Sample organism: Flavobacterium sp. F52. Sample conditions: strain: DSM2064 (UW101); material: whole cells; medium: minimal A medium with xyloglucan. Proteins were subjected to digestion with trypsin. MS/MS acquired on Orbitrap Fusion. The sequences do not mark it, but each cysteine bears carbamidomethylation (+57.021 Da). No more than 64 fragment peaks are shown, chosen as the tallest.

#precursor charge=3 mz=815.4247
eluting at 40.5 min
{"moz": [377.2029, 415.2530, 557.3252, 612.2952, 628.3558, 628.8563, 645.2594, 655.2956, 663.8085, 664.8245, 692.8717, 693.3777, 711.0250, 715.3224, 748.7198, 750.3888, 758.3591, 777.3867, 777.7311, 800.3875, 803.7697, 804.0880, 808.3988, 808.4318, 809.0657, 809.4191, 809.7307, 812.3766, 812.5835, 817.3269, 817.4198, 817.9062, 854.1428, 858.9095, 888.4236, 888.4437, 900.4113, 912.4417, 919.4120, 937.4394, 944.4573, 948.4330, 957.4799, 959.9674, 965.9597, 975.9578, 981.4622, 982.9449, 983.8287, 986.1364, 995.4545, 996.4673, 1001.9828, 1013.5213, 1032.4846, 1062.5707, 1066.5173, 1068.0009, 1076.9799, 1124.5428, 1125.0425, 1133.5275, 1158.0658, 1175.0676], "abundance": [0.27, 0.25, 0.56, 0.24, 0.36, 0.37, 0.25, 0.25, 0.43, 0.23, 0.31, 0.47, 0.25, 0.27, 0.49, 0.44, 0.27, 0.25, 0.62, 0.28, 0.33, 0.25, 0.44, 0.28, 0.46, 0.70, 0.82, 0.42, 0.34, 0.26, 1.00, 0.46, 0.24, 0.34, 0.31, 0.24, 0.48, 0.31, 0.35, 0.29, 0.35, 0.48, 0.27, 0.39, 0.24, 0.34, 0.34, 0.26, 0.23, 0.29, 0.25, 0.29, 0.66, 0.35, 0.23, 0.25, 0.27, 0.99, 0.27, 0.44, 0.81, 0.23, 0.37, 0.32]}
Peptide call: LSLKDLYTIAHEN[Deamidated]GELNLQSGK
How sure: 0.55
Other candidates: anything else, probability 0.45
Observed mass: 2443.252 Da
Peak identities:
663.8085  y12²⁺
944.4573  y17²⁺
1001.9828  y18²⁺
711.0250  y19³⁺
748.7198  y20³⁺
777.7311  y21³⁺
557.3252  b5
628.3558  b11²⁺
692.8717  b12²⁺
750.3888  b13²⁺
1013.5213  b18²⁺
655.2956  y12-NH3²⁺
809.4191  prec-H2O³⁺
628.8563  b11²⁺+i
693.3777  b12²⁺+i